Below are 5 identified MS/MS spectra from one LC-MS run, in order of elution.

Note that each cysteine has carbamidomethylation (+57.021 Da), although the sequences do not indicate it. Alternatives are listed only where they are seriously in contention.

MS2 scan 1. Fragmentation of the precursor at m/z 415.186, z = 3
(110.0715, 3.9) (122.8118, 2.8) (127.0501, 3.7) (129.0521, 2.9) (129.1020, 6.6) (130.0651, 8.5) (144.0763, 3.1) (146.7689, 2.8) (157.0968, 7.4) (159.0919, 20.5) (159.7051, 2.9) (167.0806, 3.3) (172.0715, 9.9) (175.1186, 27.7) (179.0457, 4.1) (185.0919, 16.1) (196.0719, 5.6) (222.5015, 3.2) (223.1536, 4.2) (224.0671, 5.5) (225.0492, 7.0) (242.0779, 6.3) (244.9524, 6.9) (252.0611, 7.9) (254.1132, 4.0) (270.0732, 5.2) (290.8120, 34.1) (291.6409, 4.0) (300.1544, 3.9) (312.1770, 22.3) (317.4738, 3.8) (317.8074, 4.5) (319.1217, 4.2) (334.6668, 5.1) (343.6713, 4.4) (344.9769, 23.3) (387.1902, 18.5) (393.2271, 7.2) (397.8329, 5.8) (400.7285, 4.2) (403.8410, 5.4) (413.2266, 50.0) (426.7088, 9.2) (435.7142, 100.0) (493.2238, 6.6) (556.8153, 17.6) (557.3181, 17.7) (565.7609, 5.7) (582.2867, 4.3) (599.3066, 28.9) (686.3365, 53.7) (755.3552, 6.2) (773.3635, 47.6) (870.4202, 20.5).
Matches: {"NGSDPSSWTHR": "99%"}
Elemental formula: C51H74N18O19 | Theoretical neutral mass: 1242.5378 Da | Protein match: Ran-binding protein 3-like (RANBP3L, Q86VV4) | Protein's organism: Homo sapiens | Residues whose order the peaks leave open: N1-G2
What each peak is: immonium H = 110.0715, a2 = 144.0763, internal-PS-28 = 157.0968, immonium W = 159.0919, internal-PS-18 = 167.0806, b2 = 172.0715, y1 = 175.1186, internal-PS = 185.0919, b3-17 = 242.0779, y4-17(2+) = 291.6409, y4(2+) = 300.1544, y2 = 312.1770, y5-18(2+) = 334.6668, y5(2+) = 343.6713, y6(2+) = 387.1902, y3 = 413.2266, y7-18(2+) = 426.7088, y7(2+) = 435.7142, y8(2+) = 493.2238, y4 = 599.3066, y5 = 686.3365, y6-18 = 755.3552, y6 = 773.3635, y7 = 870.4202

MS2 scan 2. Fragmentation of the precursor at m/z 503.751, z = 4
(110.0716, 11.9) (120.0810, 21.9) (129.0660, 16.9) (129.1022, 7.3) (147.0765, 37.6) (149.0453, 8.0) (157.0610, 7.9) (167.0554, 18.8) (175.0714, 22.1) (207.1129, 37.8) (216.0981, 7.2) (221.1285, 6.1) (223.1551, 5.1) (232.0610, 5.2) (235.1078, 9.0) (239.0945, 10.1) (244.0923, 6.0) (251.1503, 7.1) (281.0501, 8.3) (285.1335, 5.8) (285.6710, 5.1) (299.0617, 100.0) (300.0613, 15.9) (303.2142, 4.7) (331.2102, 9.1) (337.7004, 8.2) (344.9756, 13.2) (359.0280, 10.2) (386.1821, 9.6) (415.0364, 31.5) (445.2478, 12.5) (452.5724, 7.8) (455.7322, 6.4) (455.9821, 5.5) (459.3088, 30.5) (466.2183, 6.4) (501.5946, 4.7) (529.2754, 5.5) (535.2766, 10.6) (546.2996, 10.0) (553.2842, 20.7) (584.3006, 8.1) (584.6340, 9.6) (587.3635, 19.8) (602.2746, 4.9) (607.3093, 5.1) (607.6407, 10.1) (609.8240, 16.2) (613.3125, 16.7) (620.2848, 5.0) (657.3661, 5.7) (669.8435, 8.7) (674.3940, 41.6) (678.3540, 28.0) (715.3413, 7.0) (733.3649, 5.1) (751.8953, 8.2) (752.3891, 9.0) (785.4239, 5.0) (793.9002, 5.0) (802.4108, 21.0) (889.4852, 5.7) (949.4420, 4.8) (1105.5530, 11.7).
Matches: {"SSSFTFHITDSQSQGVRK": "99%"}
Elemental formula: C86H134N26O30 | Theoretical neutral mass: 2010.9759 Da | Protein match: Ran-binding protein 3-like (RANBP3L, Q86VV4) | Protein's organism: Homo sapiens | Residues whose order the peaks leave open: T9-D10, S11-Q12, G15-V16, R17-K18
What each peak is: immonium H = 110.0716, immonium F = 120.0810, y1-18 = 129.1022, a2 = 147.0765, b2-18 = 157.0610, b2 = 175.0714, internal-SF-28 = 207.1129, internal-SQ = 216.0981, internal-HI-28 = 223.1551, internal-SF = 235.1078, b3-18 = 244.0923, internal-HI = 251.1503, internal-FH = 285.1335, y5-17(2+) = 285.6710, y2 = 303.2142, y6(2+) = 337.7004, internal-TFH = 386.1821, y8(2+) = 445.2478, y12(3+) = 452.5724, y4 = 459.3088, y13(3+) = 501.5946, y14(3+) = 535.2766, y10(2+) = 553.2842, y15(3+) = 584.3006, y15(3+) 13C = 584.6340, y5 = 587.3635, y11(2+) = 609.8240, y16(3+) = 613.3125, y6-17 = 657.3661, y12-17(2+) = 669.8435, y6 = 674.3940, y12(2+) = 678.3540, y13(2+) = 751.8953, y7-17 = 785.4239, y14-17(2+) = 793.9002, y14(2+) = 802.4108, y8 = 889.4852, y10 = 1105.5530

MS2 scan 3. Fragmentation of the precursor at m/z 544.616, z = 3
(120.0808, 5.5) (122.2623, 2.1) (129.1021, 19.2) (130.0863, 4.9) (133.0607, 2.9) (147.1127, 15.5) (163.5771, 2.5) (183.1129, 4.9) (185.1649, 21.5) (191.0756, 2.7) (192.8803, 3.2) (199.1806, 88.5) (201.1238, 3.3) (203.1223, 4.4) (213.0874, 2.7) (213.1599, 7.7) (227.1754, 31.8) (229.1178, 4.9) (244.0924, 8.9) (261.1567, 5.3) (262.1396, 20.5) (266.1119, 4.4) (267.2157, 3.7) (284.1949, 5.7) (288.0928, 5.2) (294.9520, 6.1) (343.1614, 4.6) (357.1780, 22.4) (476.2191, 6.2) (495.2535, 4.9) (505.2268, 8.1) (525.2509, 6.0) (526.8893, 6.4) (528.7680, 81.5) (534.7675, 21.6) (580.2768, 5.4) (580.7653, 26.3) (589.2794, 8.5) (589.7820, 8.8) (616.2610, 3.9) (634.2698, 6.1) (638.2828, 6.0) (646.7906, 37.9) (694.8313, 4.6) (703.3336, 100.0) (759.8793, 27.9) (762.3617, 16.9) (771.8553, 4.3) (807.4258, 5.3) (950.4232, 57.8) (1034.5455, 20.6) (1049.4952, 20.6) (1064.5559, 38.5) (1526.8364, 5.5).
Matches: {"LLLDQVGMKENEDK": "99%"}
Elemental formula: C69H118N18O25S | Theoretical neutral mass: 1630.8236 Da | Protein match: Natural cytotoxicity triggering receptor 3 ligand 1 (NCR3LG1, Q68D85) | Protein's organism: Homo sapiens | Residues whose order the peaks leave open: G7-M8, N11-E12
What each peak is: y1-18 = 129.1021, y1-17 = 130.0863, y1 = 147.1127, a2 = 199.1806, internal-LD-28 = 201.1238, b2 = 227.1754, internal-LD = 229.1178, internal-DQ = 244.0924, y2 = 262.1396, internal-DQV = 343.1614, internal-LDQ = 357.1780, y4 = 505.2268, y9(2+) = 525.2509, y10-18(2+) = 580.2768, y10-17(2+) = 580.7653, y10(2+) = 589.2794, y10(2+) 13C = 589.7820, y5-18 = 616.2610, y5 = 634.2698, y11-17(2+) = 638.2828, y11(2+) = 646.7906, y12(2+) = 703.3336, y13(2+) = 759.8793, y6 = 762.3617, y8 = 950.4232, y9 = 1049.4952

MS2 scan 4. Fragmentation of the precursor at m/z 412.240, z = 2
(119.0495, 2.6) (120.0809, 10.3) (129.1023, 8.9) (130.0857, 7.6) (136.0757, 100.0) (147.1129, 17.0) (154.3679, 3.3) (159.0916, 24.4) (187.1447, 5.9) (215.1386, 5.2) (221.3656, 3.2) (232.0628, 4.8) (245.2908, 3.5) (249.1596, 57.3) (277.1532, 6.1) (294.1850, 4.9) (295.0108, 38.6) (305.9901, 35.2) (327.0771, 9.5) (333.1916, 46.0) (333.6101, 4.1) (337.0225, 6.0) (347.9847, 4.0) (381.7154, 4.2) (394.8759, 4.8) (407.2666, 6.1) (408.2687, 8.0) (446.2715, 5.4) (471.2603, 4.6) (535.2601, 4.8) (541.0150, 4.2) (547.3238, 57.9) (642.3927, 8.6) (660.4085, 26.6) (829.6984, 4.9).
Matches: {"YLTLWK": "99%"}
Elemental formula: C42H62N8O9 | Theoretical neutral mass: 822.4640 Da | Protein match: XK-related protein 2 (XKRX, Q6PP77) | Protein's organism: Homo sapiens | Residues whose order the peaks leave open: none
What each peak is: y1-18 = 129.1023, y1-17 = 130.0857, immonium Y = 136.0757, y1 = 147.1129, immonium W = 159.0916, internal-LT-28 = 187.1447, internal-LT = 215.1386, a2 = 249.1596, b2 = 277.1532, y2 = 333.1916, y3 = 446.2715, y4 = 547.3238, y5-18 = 642.3927, y5 = 660.4085

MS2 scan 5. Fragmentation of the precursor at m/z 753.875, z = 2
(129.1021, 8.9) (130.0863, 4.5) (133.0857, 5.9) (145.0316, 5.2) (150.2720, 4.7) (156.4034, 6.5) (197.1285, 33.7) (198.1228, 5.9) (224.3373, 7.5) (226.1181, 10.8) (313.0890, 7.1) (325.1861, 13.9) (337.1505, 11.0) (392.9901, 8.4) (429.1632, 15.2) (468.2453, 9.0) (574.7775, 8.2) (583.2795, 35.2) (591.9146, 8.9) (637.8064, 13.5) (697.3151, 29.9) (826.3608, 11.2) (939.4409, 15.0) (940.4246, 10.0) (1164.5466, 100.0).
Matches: {"LTQPQLENDSYAK": "99%"}
Elemental formula: C65H103N17O24 | Theoretical neutral mass: 1505.7362 Da | Protein match: Ran-binding protein 3-like (RANBP3L, Q86VV4) | Protein's organism: Homo sapiens | Residues whose order the peaks leave open: L1-Q3, P4-Q5, S10-K13
What each peak is: y1-18 = 129.1021, y1-17 = 130.0863, b2-18 = 197.1285, internal-QP-28 = 198.1228, internal-QP = 226.1181, b3-18 = 325.1861, y4 = 468.2453, y5 = 583.2795, y11-18(2+) = 637.8064, y6 = 697.3151, y7 = 826.3608, y8 = 939.4409, y10 = 1164.5466

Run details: Derived from Homo sapiens. Peptides were produced with trypsin as the protease. Spectra were acquired by HCD fragmentation.